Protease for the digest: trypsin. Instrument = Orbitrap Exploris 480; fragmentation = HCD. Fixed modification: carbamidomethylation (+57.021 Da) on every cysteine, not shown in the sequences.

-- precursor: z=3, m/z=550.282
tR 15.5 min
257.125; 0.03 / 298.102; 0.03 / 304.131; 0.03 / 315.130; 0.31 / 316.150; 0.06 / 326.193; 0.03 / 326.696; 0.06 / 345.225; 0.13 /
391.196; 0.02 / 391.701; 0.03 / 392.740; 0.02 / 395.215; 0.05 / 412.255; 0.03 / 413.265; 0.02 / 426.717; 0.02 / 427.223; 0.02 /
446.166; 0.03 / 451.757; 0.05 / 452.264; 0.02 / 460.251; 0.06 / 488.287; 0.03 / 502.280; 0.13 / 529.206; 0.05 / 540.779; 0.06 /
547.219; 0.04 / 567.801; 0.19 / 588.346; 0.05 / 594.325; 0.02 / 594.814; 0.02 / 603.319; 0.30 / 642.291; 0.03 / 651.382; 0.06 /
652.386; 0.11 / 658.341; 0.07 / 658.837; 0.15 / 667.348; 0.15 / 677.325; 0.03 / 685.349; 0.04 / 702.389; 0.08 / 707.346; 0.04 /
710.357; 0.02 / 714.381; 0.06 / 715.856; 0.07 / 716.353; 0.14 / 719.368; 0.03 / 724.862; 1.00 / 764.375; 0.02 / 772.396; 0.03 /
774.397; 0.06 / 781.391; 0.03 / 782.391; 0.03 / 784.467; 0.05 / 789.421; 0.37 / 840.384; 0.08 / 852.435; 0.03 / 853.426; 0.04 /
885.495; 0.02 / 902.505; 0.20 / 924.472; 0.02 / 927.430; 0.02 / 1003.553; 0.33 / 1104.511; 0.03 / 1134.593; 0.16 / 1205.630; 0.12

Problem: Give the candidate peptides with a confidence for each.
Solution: TVDQAMTISNKDVAR
Reliability: near certain
Other contenders: none close

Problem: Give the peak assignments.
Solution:
- y(3), 345.225
- y(4), 460.251
- y(5), 588.346
- y(6), 702.389
- y(7), 789.421
- y(7)^2, 395.215
- y(8), 902.505
- y(8)^2, 451.757
- y(9), 1003.553
- y(9)^2, 502.280
- y(10), 1134.593
- y(10)^2, 567.801
- y(11), 1205.630
- y(11)^2, 603.319
- y(12)^2, 667.348
- y(13)^2, 724.862
- y(14)^2, 774.397
- b(3), 316.150
- y(7)-NH3, 772.396
- y(12)-H2O^2, 658.341
- y(12)-NH3^2, 658.837
- y(13)-H2O^2, 715.856
- y(13)-NH3^2, 716.353
- int. AMT, 304.131
- int. DQA, 315.130

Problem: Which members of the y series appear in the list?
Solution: y3, y4, y5, y6, y7, y8, y9, y10, y11, y12, y13 and y14.

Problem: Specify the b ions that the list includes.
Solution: b3.